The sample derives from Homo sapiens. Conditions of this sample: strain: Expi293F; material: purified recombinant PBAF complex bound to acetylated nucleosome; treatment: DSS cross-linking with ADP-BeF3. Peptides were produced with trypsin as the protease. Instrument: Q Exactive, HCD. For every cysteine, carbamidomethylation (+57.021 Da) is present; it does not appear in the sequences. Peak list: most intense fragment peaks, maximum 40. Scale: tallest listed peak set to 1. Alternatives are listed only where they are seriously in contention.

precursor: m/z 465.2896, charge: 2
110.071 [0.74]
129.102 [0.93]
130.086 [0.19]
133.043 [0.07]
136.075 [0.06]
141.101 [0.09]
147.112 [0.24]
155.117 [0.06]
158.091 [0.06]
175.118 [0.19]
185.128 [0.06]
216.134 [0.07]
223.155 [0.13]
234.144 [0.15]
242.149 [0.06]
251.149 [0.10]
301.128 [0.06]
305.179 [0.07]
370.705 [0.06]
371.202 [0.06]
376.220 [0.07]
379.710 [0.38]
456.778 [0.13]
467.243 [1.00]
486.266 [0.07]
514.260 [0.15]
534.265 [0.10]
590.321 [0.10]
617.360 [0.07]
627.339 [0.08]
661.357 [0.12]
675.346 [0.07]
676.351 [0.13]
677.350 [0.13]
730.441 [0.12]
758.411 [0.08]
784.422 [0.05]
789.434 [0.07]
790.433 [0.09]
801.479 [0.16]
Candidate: KALLQAASK (0.99)
Calculated monoisotopic mass: 928.5706 Da
Error: -6.4 ppm
Intensity explained: 34%
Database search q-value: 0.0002
Species: Homo sapiens
Order not fixed by the main ion series: L4-Q5
Annotation:
110.071 [0.74] ?
129.102 [0.93] y1-H2O
130.086 [0.19] y1-NH3
133.043 [0.07] ?
136.075 [0.06] ?
141.101 [0.09] ?
147.112 [0.24] y1
155.117 [0.06] ?
158.091 [0.06] ?
175.118 [0.19] ?
185.128 [0.06] ?
216.134 [0.07] y2-H2O
223.155 [0.13] ?
234.144 [0.15] y2
242.149 [0.06] ?
251.149 [0.10] ?
301.128 [0.06] ?
305.179 [0.07] y3
370.705 [0.06] ?
371.202 [0.06] ?
376.220 [0.07] y4
379.710 [0.38] ?
456.778 [0.13] precursor-NH3++
467.243 [1.00] ?
486.266 [0.07] y5-H2O
514.260 [0.15] ?
534.265 [0.10] ?
590.321 [0.10] ?
617.360 [0.07] y6
627.339 [0.08] ?
661.357 [0.12] ?
675.346 [0.07] ?
676.351 [0.13] ?
677.350 [0.13] ?
730.441 [0.12] y7
758.411 [0.08] ?
784.422 [0.05] ?
789.434 [0.07] ?
790.433 [0.09] ?
801.479 [0.16] y8